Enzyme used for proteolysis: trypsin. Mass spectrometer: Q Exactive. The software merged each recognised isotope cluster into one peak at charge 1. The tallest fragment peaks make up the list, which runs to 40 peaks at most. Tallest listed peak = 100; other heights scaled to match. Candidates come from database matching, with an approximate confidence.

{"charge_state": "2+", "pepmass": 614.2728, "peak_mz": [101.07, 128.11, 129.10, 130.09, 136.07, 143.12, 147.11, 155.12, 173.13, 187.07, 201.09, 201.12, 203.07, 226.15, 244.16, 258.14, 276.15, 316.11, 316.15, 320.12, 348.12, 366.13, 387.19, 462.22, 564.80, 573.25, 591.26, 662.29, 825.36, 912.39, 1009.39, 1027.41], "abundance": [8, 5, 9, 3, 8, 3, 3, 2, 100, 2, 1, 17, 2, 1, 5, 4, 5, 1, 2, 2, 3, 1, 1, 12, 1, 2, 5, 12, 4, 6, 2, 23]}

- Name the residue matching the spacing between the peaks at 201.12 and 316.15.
  That is a gap of 115.03, so it matches aspartate (D) (residue mass 115.03).

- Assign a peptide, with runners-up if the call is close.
  TVDSYAEGEEK
P(correct): 99%

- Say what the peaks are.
  173.13 is a2, 1027.41 is y9, 201.12 is b2, 462.22 is y4, 662.29 is y6, 129.10 is y1-H2O, 136.07 is immonium Y, 912.39 is y8, 591.26 is y5, 276.15 is y2, 825.36 is y7, 258.14 is y2-H2O, 147.11 is y1, 348.12 is int. DSY-H2O, 130.09 is y1-NH3, 316.15 is b3, 187.07 is int. EG, 203.07 is int. DS, 573.25 is y5-H2O, 387.19 is y3-H2O, 366.13 is int. DSY, 201.09 is int. AE, 316.11 is int. EGE